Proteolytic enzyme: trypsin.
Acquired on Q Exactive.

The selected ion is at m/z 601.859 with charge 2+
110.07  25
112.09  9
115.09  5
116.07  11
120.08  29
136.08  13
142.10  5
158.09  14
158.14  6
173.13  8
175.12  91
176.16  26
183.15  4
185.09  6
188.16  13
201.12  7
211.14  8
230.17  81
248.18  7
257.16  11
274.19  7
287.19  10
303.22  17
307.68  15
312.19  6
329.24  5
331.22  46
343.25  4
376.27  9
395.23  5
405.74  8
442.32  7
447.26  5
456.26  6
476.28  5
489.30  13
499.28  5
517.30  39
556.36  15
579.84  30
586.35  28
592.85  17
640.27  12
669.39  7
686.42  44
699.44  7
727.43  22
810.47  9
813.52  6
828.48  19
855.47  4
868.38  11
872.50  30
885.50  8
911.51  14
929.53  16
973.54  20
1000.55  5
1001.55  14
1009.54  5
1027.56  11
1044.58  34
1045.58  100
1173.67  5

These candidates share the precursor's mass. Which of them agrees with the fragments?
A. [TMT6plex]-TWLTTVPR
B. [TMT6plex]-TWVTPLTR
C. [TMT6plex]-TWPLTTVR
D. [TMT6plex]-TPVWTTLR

Chosen: C ([TMT6plex]-TWPLTTVR).

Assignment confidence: very high, 99%
Peaks accounted for: 175.12 [y1], 274.19 [y2], 476.28 [y4], 686.42 [y6], 872.50 [y7], 331.22 [b1], 517.30 [b2], 727.43 [b4], 828.48 [b5], 929.53 [b6], 158.09 [y1-17], 257.16 [y2-17], 669.39 [y6-17], 855.47 [y7-17], 499.28 [b2-18], 810.47 [b5-18], 911.51 [b6-18], 303.22 [a1], 489.30 [a2], 586.35 [a3], 699.44 [a4], 592.85 [precursor-18(2+)], 173.13 [int(TV-28)], 183.15 [int(PL-28)], 201.12 [int(TV)], 211.14 [int(PL)], 312.19 [int(PLT)], 112.09 [R-17 immonium], 230.17 [intact tag]